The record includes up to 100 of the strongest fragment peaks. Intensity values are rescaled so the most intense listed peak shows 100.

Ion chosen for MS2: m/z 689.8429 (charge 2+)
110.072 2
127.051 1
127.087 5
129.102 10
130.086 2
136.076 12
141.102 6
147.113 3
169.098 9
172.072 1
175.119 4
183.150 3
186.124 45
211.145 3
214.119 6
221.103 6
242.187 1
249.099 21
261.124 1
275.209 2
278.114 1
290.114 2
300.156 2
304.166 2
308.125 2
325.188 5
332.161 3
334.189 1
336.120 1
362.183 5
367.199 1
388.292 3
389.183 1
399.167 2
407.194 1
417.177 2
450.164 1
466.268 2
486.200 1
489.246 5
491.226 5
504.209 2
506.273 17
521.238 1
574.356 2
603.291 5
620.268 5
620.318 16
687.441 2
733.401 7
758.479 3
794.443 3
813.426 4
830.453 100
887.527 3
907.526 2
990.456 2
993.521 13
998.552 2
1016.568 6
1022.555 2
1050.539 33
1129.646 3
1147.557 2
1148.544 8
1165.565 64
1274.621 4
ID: NVN(deam)GYPINPYAR 99%
Elemental formula: C62H91N17O19
Precursor mass error: +2.6 ppm
Bonds covered: 8 of 11
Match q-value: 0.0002
Order not shown by the fragments: N1-V2, P9-A11
Fragment annotation: 175.119: y1 +R, 506.273: y4 +PYA, 620.318: y5 +N, 733.401: y6 +I, 830.453: y7 +P, 993.521: y8 +Y, 1050.539: y9 +G, 1165.565: y10 +N(deam), 214.119: b2 +NV, 489.246: y4-NH3, 603.291: y5-NH3, 813.426: y7-NH3, 1148.544: y10-NH3, 186.124: a2, 183.150: internal PI-CO, 211.145: internal PI, 261.124: internal YP, 325.188: internal PIN, 332.161: internal PYA, 336.120: internal N(deam)GY, 136.076: immonium Y

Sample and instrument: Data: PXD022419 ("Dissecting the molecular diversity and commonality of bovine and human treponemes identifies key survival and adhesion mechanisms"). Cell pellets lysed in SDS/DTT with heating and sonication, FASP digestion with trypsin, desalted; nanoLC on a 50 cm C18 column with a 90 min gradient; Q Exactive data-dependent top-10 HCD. The sample: organism: Treponema phagedenis; material: cell pellet. Protease used: trypsin. These spectra were measured on Q Exactive.